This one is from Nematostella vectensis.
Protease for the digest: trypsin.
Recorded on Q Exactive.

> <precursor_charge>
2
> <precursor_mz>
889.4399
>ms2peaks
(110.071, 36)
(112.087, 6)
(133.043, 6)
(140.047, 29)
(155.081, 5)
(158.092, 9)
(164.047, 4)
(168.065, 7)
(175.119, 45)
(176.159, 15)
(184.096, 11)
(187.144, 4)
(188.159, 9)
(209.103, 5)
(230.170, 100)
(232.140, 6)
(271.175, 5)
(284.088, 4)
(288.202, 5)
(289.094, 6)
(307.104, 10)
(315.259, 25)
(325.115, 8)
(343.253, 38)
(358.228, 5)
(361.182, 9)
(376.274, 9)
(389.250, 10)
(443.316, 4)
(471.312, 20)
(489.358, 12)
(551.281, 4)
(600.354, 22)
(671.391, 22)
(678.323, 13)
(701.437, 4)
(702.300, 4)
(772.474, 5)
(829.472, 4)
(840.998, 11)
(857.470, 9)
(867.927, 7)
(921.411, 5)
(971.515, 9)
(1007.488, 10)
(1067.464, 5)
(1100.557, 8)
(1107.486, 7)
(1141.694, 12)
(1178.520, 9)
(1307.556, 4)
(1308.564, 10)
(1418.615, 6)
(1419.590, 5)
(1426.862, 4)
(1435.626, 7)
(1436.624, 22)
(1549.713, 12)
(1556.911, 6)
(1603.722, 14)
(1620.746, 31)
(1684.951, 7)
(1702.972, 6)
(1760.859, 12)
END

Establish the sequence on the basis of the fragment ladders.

The precursor m/z of 889.4399 at charge 2+ translates to a neutral mass of 1776.865 Da.

y series, C-terminal residue first, counted from water plus a proton (19.018):
y1 175.119: +156.101 = R
y2 288.202: +113.083 = L/I
y3 389.250: +101.048 = T
y5 678.323: +289.073 = perhaps C(+57.02) + E (order unknown)
y7 921.411: +243.088 = perhaps D + Q, or E + N, or G + W (order unknown)
y8 1107.486: +186.075 = W
y9 1178.520: +71.034 = A
y10 1307.556: +129.036 = E
y11 1435.626: +128.070 = Q
From the final y ion to the whole peptide (MH+): 342.25 = L/I with the terminal +229.16

b ladder from the N-terminus, baseline proton = 1.007:
b1 343.253: +342.246 = L/I with the terminal +229.16
b2 471.312: +128.059 = Q
b3 600.354: +129.042 = E
b4 671.391: +71.037 = A
b5 857.470: +186.079 = W
b6 971.515: +114.045 = N
b7 1100.557: +129.042 = E

These steps get as far as [TMT6plex]-LQEAWNE[289.073]TLR, leaving the gaps open. L stands for leucine or isoleucine, which have the same mass.

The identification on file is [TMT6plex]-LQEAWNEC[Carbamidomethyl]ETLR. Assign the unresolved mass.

- C[Carbamidomethyl]E: calculated 289.073, observed 289.073
The whole peptide comes to 1776.867 Da, against 1776.865 measured.

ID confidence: near certain
Fragment matches:
175.119: y1
288.202: y2
389.250: y3
678.323: y5
921.411: y7
1107.486: y8
1178.520: y9
1307.556: y10
1435.626: y11
343.253: b1
471.312: b2
600.354: b3
671.391: b4
857.470: b5
971.515: b6
1100.557: b7
158.092: y1-NH3
271.175: y2-NH3
315.259: a1
443.316: a2
829.472: a5
112.087: R-NH3 immonium
133.043: C(cam) immonium
230.170: cleaved tag